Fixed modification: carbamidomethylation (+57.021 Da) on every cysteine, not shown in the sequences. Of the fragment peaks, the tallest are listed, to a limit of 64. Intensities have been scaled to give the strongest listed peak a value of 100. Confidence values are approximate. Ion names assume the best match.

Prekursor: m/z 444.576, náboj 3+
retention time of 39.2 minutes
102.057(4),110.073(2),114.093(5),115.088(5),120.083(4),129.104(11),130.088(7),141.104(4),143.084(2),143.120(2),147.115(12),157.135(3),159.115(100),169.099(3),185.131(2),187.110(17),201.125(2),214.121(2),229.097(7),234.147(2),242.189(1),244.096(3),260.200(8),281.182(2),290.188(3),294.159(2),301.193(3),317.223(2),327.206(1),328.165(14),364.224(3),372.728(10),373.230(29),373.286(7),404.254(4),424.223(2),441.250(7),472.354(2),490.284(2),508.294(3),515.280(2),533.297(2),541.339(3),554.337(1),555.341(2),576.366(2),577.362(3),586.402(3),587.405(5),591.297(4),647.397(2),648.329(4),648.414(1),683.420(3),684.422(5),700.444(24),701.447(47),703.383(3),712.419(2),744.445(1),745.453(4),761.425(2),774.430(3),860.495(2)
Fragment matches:
- 102.057: imm(E)
- 129.104: y1-H2O+
- 130.088: y1-NH3+
- 147.115: y1+
- 234.147: y2+
- 242.189: b2+
- 541.339: b5+
- 591.297: y5+
Hits: {"KIALDAEGNWSK": 0.90}
Formula: C59H94N16O19 | Calculated monoisotopic mass: 1330.6881 Da | Backbone bonds with an ion: 5 of 11 | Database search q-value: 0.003 | Neutral mass: 1330.706 Da

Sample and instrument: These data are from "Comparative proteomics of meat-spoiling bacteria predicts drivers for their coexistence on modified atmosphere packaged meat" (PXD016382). Sample conditions: material: bacterial cells; medium: meat simulation medium; time: exponential growth phase. The digest was prepared with trypsin. Measured on Q Exactive HF-X (HCD).